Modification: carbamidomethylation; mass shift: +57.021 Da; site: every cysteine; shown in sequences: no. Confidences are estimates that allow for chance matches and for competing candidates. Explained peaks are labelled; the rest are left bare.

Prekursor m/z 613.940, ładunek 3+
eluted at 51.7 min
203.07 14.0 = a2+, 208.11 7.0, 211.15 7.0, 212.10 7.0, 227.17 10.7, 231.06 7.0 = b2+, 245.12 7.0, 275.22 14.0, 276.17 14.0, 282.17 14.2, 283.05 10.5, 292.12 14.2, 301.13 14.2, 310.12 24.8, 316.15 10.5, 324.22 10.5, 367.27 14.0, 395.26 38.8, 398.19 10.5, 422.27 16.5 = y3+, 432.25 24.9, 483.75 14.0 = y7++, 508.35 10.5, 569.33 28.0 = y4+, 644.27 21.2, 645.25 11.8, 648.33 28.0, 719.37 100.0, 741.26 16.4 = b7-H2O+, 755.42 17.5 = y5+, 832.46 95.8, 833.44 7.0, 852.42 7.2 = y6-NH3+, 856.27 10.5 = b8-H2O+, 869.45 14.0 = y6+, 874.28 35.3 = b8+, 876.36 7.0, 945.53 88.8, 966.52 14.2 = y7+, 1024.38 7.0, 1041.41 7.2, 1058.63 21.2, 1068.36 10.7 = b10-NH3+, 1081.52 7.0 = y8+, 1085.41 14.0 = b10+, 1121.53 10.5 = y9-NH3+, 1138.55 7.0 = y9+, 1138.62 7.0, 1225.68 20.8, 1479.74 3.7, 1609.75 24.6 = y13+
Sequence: DDGNYHGDPNWFFKK - 90%
Mods: none
Explained intensity: 28%
Bonds covered: 8 of 14
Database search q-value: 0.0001
Organism: Oncorhynchus mykiss
Observed mass: 1838.798 Da
Order not fixed by the main ion series: G3-H6, F13-K15

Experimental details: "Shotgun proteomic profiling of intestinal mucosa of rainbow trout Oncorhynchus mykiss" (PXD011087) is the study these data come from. Species of origin: Oncorhynchus mykiss. Conditions of this sample: material: posterior intestinal mucosa; treatment: Yersinia ruckeri biotype 1 (CSF007-82) bath exposure; time: 3 days post exposure; extract: FASP tryptic digest. Proteins were subjected to digestion with trypsin. Acquisition instrument: TripleTOF 5600.